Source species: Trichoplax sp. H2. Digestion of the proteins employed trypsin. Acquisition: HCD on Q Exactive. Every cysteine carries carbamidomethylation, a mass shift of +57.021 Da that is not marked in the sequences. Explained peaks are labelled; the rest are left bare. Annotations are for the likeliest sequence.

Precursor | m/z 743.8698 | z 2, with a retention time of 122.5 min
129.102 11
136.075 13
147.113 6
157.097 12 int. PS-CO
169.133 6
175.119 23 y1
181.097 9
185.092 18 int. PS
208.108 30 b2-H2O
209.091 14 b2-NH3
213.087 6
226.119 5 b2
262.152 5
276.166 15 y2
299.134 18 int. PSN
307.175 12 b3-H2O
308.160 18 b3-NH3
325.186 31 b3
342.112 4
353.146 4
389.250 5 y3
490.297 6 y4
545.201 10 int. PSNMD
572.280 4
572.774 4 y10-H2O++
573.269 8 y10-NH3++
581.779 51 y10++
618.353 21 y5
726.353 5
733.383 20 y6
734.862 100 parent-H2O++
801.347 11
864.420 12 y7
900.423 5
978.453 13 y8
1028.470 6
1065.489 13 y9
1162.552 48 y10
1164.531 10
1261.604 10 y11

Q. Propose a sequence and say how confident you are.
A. QPVPSNMDQTLTR (confidence 0.99)

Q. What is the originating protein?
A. Uncharacterized protein (TRIADDRAFT_60231, B3S7N2, Trichoplax adhaerens), residues 58 to 70.

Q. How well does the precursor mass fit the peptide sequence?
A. Since the calculated m/z is 743.8696, the error works out to +0.3 ppm.